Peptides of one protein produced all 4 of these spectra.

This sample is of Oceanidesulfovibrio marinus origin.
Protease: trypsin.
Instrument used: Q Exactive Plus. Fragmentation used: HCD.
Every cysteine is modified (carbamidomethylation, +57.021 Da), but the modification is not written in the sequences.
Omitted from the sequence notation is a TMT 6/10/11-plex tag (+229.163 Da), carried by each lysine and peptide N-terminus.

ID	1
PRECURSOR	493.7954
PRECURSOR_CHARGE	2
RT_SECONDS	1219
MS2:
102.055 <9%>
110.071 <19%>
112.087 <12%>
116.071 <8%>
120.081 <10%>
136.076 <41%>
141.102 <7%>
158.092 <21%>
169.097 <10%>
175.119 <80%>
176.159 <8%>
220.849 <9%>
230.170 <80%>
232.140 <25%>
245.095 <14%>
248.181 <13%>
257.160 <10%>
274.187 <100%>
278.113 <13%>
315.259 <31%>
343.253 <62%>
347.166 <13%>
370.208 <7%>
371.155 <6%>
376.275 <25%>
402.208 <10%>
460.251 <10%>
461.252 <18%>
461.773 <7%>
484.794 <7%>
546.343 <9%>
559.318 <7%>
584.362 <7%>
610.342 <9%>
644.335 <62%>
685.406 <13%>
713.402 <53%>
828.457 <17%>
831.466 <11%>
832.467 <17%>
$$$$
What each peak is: imm. E at 102.055, imm. R-NH3 at 112.087, y1-NH3 at 158.092, y1 at 175.119, tag ion at 230.170, y2-NH3 at 257.160, y2 at 274.187, a1 at 315.259, b1 at 343.253, PSGE internal at 371.155, y4 at 460.251, precursor-H2O(2+) at 484.794, b4 at 584.362, y6 at 644.335, a5 at 685.406, b5 at 713.402
Possible sequences:
  LPSGEVR: 95%

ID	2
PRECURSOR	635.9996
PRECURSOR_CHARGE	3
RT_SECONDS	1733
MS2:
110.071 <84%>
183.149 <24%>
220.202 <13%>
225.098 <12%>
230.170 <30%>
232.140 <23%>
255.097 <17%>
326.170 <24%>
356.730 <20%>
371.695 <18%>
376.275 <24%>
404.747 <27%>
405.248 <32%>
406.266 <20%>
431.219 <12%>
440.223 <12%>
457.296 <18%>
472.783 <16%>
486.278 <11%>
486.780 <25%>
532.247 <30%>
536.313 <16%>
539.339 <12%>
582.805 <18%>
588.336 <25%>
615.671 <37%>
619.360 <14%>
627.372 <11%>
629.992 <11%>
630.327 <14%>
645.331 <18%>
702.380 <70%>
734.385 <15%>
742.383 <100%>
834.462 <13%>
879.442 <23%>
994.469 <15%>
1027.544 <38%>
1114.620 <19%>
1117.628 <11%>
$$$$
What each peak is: imm. H at 110.071, tag ion at 230.170, y2 at 232.140, PID internal at 326.170, y8(2+) at 371.695, y9-H2O(2+) at 431.219, y9(2+) at 440.223, b3 at 457.296, y6 at 532.247, b9(2+) at 582.805, b4 at 588.336, precursor-H2O(3+) at 629.992, precursor-NH3(3+) at 630.327, y7 at 645.331, b5 at 702.380, y8 at 742.383, y9 at 879.442, y10 at 994.469, b8 at 1027.544
Possible sequences:
  GVAMNPIDHPLGGGEGR: 99%

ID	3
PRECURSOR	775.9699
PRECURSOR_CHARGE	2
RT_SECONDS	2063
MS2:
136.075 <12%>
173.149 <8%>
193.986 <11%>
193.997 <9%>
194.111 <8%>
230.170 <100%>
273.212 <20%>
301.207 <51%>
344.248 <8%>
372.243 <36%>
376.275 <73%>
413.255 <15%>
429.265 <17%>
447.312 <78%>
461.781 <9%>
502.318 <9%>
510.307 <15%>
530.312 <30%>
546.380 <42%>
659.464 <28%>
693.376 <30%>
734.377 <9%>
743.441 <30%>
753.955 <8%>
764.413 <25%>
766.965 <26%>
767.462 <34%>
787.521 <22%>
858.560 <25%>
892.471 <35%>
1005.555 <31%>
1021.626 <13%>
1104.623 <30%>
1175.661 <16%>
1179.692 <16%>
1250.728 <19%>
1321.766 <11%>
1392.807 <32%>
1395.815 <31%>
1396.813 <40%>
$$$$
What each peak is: imm. Y at 136.075, tag ion at 230.170, a1 at 273.212, b1 at 301.207, a2 at 344.248, b2 at 372.243, y1 at 376.275, b3 at 429.265, y2 at 447.312, a4 at 502.318, b4 at 530.312, y3 at 546.380, y4 at 659.464, b5 at 693.376, b6 at 764.413, precursor-H2O(2+) at 766.965, precursor-NH3(2+) at 767.462, y5 at 787.521, y6 at 858.560, b7 at 892.471, b8 at 1005.555, y7 at 1021.626, b9 at 1104.623, b10 at 1175.661, y9 at 1179.692, y10 at 1250.728
Possible sequences:
  AAGTYAQLVAK: 99%

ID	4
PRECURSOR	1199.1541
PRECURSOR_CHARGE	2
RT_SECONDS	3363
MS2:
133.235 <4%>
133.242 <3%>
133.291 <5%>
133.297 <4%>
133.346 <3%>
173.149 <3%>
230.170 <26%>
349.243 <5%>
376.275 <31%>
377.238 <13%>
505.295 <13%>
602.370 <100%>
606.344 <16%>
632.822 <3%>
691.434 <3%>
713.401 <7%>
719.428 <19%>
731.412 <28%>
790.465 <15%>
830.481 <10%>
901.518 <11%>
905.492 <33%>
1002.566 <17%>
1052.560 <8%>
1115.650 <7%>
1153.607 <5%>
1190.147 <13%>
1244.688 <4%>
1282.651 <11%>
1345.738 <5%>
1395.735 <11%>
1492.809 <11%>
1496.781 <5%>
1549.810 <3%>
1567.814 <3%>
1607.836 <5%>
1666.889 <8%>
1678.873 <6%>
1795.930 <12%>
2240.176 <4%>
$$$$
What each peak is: tag ion at 230.170, a1 at 349.243, y1 at 376.275, b1 at 377.238, b2 at 505.295, y3 at 602.370, b3 at 606.344, a4 at 691.434, y4-H2O at 713.401, b4 at 719.428, y4 at 731.412, b5 at 790.465, y5 at 830.481, y6 at 901.518, b6 at 905.492, y7 at 1002.566, b7 at 1052.560, y8 at 1115.650, b8 at 1153.607, precursor-H2O(2+) at 1190.147, y9 at 1244.688, b9 at 1282.651, y10 at 1345.738, b10 at 1395.735, y11 at 1492.809, b11 at 1496.781, b12-H2O at 1549.810, b12 at 1567.814, y12 at 1607.836, b13 at 1666.889, y13 at 1678.873, b14 at 1795.930
Possible sequences:
  FQTLADFTEITAVEPEK: 99%

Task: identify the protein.
Large ribosomal subunit protein uL2 (rplB, A0A6P1ZCN1).

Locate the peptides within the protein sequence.
FQTLADFTEITAVEPEK (15-31), AAGTYAQLVAK (157-167), LPSGEVR (176-182), GVAMNPIDHPLGGGEGR (222-238).

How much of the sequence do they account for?
Together they cover 52 out of 276 residues (19%).